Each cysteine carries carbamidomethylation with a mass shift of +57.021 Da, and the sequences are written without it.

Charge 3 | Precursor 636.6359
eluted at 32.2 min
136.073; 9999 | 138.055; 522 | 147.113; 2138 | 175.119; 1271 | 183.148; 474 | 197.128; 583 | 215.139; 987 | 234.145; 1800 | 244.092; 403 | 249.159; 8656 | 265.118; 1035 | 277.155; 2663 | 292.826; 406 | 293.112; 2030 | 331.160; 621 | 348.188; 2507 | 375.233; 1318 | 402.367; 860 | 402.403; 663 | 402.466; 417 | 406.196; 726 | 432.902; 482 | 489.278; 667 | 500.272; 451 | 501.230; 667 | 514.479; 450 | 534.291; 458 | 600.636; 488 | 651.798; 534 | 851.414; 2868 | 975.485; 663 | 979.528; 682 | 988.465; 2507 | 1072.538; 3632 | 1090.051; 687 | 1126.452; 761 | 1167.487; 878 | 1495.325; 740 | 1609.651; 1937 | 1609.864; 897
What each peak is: 147.113: y1 | 234.145: y2 | 249.159: a2 | 265.118: int. YE-CO | 277.155: b2 | 293.112: int. YE | 331.160: y3-NH3 | 348.188: y3 | 406.196: b3 | 534.291: y5 | 651.798: y12^2 | 851.414: y8 | 988.465: y9
Candidates: {"LYEISGQEHTDTSVNSK": "99%"}
Mass error: -2.6 ppm | Intensity explained: 47% | Bonds covered: 9 of 16 | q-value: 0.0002 | Protein's organism: Schistosoma mansoni | Observed mass: 1906.886 Da

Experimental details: organism=Schistosoma mansoni. Experimental condition: material: esophageal fragment of adult worm; time: adult, 45 days after mouse infection. Proteins were cut into peptides with trypsin. Analysis was carried out on Q Exactive HF.